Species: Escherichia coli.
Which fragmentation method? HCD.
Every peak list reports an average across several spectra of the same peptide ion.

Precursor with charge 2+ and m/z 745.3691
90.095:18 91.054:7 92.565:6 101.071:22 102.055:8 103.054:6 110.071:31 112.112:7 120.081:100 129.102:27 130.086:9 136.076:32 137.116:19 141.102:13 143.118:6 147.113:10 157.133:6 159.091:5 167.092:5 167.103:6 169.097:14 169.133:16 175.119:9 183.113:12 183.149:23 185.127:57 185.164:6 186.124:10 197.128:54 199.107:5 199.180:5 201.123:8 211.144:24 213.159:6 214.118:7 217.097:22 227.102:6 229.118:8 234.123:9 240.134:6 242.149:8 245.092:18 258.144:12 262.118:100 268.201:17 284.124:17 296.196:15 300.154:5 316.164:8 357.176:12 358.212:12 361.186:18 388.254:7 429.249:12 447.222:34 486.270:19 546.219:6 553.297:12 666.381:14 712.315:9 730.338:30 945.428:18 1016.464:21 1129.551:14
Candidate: FNVLASQPADFDR(+10.01), very strong
Modified residues: a heavy SILAC label on R13
Calculated monoisotopic mass: 1488.7237 Da
Share of listed intensity explained: 43%
Residues whose order the peaks leave open: F1-N2, S6-Q7, P8-D10
Interpreted peaks: imm. Q 101.071, imm. F 120.081, y1 185.127, a2 234.123, b2-NH3 245.092, b2 262.118, internal PAD 284.124, y2 300.154, b3 361.186, y3 447.222, internal PADFD 546.219, y6 730.338, y8 945.428, y9 1016.464, y10 1129.551